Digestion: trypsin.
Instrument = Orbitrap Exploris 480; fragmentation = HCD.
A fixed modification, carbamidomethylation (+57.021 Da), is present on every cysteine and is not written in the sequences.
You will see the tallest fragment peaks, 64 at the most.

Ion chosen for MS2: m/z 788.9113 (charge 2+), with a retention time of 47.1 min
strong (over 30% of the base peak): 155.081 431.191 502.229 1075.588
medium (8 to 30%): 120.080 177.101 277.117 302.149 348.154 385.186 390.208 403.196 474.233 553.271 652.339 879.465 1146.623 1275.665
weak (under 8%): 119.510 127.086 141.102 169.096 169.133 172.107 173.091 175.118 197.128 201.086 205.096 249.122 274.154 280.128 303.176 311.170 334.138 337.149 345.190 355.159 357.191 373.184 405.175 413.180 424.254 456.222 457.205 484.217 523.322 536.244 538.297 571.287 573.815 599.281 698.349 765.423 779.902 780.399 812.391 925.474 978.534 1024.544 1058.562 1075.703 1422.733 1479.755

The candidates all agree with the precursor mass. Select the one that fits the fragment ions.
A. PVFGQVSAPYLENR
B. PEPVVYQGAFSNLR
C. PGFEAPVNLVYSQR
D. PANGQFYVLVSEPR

Option C, PGFEAPVNLVYSQR. The number of matched b and y ions is 3 for A, 2 for B, 24 for C and 3 for D.

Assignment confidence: 99%
Annotation:
1075.588,y9
155.081,b2
431.191,b4
502.229,b5
302.149,b3
1146.623,y10
120.080,imm F
553.271,y4
474.233,a5
879.465,y7
652.339,y5
403.196,a4
348.154,internal FEA
1275.665,y11
177.101,internal GF-CO
277.117,internal FE
390.208,y3
765.423,y6
274.154,a3
205.096,internal GF
538.297,y9++
413.180,b4-H2O
175.118,y1
127.086,a2
978.534,y8
334.138,internal GFE
405.175,internal GFEA
1479.755,y13
573.815,y10++
424.254,internal PVNL
169.133,internal PV-CO
311.170,internal PVN
484.217,b5-H2O
698.349,b7
599.281,b6
1058.562,y9-NH3
201.086,internal EA
373.184,y3-NH3
780.399,precursor-NH3++
523.322,internal PVNLV
1422.733,y12
779.902,precursor-H2O++
249.122,internal FE-CO
303.176,y2
925.474,b9
197.128,internal PV
169.096,internal AP
173.091,internal EA-CO
571.287,a6
141.102,internal AP-CO
536.244,y4-NH3
812.391,b8
1024.544,b10